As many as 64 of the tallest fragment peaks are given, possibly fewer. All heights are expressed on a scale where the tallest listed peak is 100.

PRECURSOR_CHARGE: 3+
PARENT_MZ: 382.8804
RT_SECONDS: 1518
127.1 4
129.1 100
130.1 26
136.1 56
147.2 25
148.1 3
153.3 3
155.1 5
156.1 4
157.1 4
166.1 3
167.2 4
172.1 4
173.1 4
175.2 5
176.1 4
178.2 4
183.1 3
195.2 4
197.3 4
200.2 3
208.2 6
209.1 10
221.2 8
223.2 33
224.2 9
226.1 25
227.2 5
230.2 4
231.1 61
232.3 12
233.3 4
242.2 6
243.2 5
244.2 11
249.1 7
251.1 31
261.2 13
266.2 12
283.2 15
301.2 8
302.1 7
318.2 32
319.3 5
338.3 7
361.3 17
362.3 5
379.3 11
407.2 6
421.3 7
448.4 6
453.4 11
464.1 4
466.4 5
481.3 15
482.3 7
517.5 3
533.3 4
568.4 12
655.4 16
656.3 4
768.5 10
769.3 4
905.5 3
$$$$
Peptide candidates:
1. IKHLSSYGNK | almost certain, 99%
PTMs: none
Formula: C51H83N15O15
Monoisotopic mass: 1145.6193 Da
Intensity explained: 51%
Precursor neutral mass: 1145.619 Da
Residues whose order the peaks leave open: none
Annotation: 129.1 y1-H2O, 136.1 Y immonium, 223.2 b6+++, 318.2 y3, 147.2 y1, 361.3 b3-H2O, 655.4 y6, 481.3 y4, 261.2 y2, 568.4 y5, 379.3 b3, 453.4 y8++, 244.2 y2-NH3, 768.5 y7, 301.2 y3-NH3, 242.2 b2, 656.3 y6 isotope, 769.3 y7 isotope, 905.5 y8, 517.5 y9++

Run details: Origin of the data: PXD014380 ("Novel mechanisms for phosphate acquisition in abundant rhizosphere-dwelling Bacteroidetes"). The specimen is from Flavobacterium sp. 316. The study asks how rhizosphere Flavobacterium acquire phosphorus. The model strain Flavobacterium johnsoniae DSM2064 was grown in triplicate cultures in minimal medium with replete or deplete phosphate, and proteins were analysed by label-free shotgun proteomics. Sample conditions: strain: DSM2064 (UW101); treatment: phosphate replete; dose: 1.4 mM KH2PO4; medium: Minimal A medium with glucose. Enzyme used for proteolysis: trypsin. Instrument for these spectra: Orbitrap Fusion ETD. Fragments were measured at unit resolution, so match them within 0.5 m/z.